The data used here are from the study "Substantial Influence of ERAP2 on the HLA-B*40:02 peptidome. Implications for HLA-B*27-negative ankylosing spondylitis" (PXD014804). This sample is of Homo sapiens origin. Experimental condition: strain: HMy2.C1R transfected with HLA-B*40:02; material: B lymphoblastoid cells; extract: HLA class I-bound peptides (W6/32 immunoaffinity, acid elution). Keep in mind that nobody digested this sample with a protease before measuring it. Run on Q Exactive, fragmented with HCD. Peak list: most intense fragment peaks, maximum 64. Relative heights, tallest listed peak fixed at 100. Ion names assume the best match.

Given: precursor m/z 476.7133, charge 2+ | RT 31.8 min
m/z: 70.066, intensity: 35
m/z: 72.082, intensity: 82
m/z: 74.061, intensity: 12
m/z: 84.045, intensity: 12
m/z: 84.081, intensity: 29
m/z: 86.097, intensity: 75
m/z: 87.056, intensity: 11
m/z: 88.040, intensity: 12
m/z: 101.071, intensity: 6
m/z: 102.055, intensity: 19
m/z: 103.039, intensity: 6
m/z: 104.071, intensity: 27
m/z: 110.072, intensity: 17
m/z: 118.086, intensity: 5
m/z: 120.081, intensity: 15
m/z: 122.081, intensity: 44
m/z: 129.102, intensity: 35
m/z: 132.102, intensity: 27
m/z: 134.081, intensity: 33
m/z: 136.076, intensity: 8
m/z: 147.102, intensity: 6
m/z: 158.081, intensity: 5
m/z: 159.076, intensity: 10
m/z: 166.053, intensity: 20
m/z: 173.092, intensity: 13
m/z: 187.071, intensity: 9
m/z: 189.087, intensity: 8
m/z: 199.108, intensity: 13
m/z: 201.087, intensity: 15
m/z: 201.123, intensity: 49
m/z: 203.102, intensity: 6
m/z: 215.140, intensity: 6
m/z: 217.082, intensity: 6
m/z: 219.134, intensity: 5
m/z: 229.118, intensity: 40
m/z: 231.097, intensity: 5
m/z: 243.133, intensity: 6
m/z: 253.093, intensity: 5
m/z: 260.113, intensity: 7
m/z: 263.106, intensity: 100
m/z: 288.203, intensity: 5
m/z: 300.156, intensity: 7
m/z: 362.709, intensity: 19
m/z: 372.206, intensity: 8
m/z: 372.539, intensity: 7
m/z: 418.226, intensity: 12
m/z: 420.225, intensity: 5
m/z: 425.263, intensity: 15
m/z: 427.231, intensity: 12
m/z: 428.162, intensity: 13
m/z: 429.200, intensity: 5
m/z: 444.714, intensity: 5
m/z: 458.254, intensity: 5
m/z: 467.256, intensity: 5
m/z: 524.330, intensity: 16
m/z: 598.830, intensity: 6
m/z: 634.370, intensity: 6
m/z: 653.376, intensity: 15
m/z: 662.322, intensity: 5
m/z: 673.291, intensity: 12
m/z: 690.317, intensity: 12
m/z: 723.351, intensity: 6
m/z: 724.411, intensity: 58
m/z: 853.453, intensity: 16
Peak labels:
166.05 y1 +M[Oxidation]
263.11 y2 +P
723.35 y6
690.32 b6
102.06 y1-CH4SO
199.11 y2-CH4SO
673.29 b6-NH3
87.06 a1
662.32 a6
444.71 p-CH4SO(2+)
70.07 imm P
84.05 imm Q-NH3
84.08 imm K-NH3
88.04 imm D
101.07 imm Q
120.08 imm F
Top candidate: NDKQGFPM[Oxidation] (less likely, 35%); else something else (more likely than not, 65%)
Apparently also in the isolation window: VEAEVHRL, charge 2, m/z 476.76; its peaks: y1 132.10, b2 229.12, y2 288.20, b3 300.16, y3 425.26, b4 429.20, y4 524.33, y5 653.38, y6 724.41, y7 853.45